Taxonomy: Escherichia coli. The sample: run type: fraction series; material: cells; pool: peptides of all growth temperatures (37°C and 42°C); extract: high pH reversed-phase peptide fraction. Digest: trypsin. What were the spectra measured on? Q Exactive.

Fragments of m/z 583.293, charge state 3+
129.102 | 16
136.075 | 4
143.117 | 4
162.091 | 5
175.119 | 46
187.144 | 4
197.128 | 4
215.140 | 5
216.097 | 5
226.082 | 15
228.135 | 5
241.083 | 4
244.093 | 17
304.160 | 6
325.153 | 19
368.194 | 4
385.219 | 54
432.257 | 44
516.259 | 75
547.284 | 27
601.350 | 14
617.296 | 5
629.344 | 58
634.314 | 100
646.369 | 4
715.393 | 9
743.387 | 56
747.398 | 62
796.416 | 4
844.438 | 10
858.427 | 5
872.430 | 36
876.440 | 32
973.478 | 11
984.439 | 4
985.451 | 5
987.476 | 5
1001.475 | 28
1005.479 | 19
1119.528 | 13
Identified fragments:
  175.119 y1 +R
  304.160 y2 +E
  432.257 y3 +K
  547.284 y4 +D
  634.314 y5 +S
  747.398 y6 +L
  876.440 y7 +E
  1005.479 y8 +E
  1119.528 y9 +N
  385.219 b3 +RLD
  516.259 b4 +M
  629.344 b5 +L
  743.387 b6 +N
  872.430 b7 +E
  1001.475 b8 +E
  858.427 y7-H2O
  987.476 y8-H2O
  368.194 b3-NH3
  984.439 b8-NH3
  601.350 a5
  715.393 a6
  844.438 a7
  973.478 a8
  216.097 internal NE-CO
  226.082 internal NE-H2O
  228.135 internal LN
  244.093 internal NE
Match: RLDMLNEELSDKER, 0.99
Modified residues: none
Bond coverage: 11 of 13
Source protein: Chaperone protein ClpB (clpB, P63285)
Residues: 440-453
Measured neutral mass: 1746.857 Da